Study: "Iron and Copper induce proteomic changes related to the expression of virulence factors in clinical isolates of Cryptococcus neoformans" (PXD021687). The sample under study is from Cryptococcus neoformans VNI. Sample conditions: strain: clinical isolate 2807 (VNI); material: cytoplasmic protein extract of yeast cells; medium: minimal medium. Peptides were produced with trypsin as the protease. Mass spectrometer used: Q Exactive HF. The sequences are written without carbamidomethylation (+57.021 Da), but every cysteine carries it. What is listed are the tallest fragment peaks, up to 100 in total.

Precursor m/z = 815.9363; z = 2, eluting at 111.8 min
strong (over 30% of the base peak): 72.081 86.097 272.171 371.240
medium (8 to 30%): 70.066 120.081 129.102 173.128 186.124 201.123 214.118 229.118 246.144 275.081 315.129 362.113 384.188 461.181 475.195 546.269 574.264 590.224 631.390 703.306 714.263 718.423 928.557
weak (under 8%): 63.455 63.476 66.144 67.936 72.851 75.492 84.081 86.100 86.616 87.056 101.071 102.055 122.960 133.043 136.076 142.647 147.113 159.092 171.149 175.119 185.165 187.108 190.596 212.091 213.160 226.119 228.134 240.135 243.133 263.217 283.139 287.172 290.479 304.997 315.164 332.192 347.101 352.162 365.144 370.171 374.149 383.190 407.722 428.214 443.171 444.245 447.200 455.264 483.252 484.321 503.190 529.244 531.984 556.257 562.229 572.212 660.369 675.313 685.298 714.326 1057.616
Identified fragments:
ion	m/z
y1 +R	175.119
y2 +P	272.171
y3 +V	371.240
y4 +I	484.321
y5 +F	631.390
y6 +S	718.423
y8 +PL	928.557
b2 +LS	201.123
b4 +GG	315.164
b5 +C	475.195
b6 +V	574.264
b7 +E	703.306
b3-H2O	240.135
b6-H2O	556.257
b7-H2O	685.298
a2	173.128
a4	287.172
a5	447.200
a6	546.269
a7	675.313
int IV-CO	185.165
int IV	213.160
int VE	229.118
int GGC	275.081
int SGGC	362.113
int GGCV	374.149
imm(P)	70.066
imm(V)	72.081
imm(L/I)	86.097
imm(E)	102.055
imm(F)	120.081
imm(C(cam))	133.043
Peptide call: LSGGCVEPLSFIVPR
Confidence in the match: 99%
Mods: only the fixed ones
Formula: C73H119N19O21S
Precursor mass error: +2.0 ppm
Matched intensity: 63%
Bond coverage: 11 of 14
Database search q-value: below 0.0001
From protein: Coronin (CNAG_05301, J9VJD9)
Protein positions: 353-367
Protein's organism: Cryptococcus neoformans
Neutral mass: 1629.858 Da
Stretches of unproven order: L1-S2, P8-L9